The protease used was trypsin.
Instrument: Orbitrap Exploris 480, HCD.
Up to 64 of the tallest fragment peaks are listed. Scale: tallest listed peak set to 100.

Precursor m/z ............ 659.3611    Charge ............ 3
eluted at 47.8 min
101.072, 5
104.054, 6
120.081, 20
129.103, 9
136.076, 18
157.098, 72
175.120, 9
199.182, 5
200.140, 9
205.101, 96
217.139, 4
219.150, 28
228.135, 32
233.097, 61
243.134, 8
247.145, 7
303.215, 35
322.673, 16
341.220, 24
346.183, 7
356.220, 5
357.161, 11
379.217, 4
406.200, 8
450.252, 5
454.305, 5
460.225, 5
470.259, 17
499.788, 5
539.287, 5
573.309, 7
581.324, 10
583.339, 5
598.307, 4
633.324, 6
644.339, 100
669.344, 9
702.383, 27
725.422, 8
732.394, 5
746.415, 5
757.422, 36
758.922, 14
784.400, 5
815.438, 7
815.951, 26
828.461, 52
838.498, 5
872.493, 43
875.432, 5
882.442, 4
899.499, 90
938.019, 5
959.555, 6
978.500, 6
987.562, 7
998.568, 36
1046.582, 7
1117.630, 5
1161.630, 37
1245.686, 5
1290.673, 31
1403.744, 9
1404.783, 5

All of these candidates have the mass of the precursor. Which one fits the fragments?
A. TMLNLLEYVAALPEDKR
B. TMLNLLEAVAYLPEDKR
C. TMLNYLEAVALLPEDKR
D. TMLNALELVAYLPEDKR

Answer: A
Matched b and y ions by option: 25 for A, 20 for B, 13 for C and 13 for D.

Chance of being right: 99%
Annotation: 104.05: imm M, 136.08: imm Y, 175.12: y1, 200.14: internal LN-28, 205.10: a2, 228.14: internal LN, 233.10: b2, 243.13: internal LE, 303.22: y2, 322.67: y5^2+, 341.22: internal LNL, 346.18: b3, 356.22: internal LLE, 379.22: y6^2+, 406.20: internal LEY, 450.25: y8^2+, 454.31: internal LNLL, 460.23: b4, 499.79: y9^2+, 573.31: b5, 581.32: y10^2+, 644.34: y5, 702.38: y12^2+, 757.42: y6, 758.92: y13^2+, 815.44: b7, 815.95: y14^2+, 828.46: y7, 872.49: y15^2+, 899.50: y8, 938.02: y16^2+, 978.50: b8, 998.57: y9, 1161.63: y10, 1290.67: y11